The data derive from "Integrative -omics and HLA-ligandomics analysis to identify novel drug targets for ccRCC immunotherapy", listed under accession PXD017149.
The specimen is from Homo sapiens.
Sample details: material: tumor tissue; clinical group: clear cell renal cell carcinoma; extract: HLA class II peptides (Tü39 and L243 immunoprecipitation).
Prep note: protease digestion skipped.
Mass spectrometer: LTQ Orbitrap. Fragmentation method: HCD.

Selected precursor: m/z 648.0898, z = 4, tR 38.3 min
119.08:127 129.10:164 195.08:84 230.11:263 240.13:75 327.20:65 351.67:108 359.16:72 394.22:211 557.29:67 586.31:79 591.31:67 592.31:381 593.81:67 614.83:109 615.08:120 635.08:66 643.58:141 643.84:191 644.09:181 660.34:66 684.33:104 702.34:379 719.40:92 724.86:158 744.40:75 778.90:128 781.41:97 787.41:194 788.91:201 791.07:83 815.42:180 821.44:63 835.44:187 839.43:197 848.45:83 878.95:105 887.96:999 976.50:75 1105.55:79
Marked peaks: b2 = 230.11, internal PTK = 327.20, b6^2 = 351.67, b3 = 359.16, internal PTKET = 557.29, y5 = 591.31, y15^3 = 592.31, prec-18^4 = 643.58, prec-17^4 = 643.84, prec-17^4 13C = 644.09, y11^2 = 660.34, b6-18 = 684.33, b6 = 702.34, y6 = 719.40, y12^2 = 724.86, y19^3 = 744.40, y20^3 = 787.41, y13^2 = 788.91, b20^3 = 791.07, b7 = 815.42, y14^2 = 839.43, y7 = 848.45, y15-18^2 = 878.95, y15^2 = 887.96, y8 = 976.50, y9 = 1105.55
Possible sequences:
  TQEKNTLPTKETIEQEKRSEIS	secure, 99%
Mods: none | Chemical formula: C108H185N31O42 | Monoisotopic mass: 2588.3293 Da | Error: +0.3 ppm | Matched intensity: 75% | Bonds covered: 14 of 21 | From protein: Thymosin beta-10 (TMSB10, P63313) | Residues: 23-44 | Neutral mass: 2588.330 Da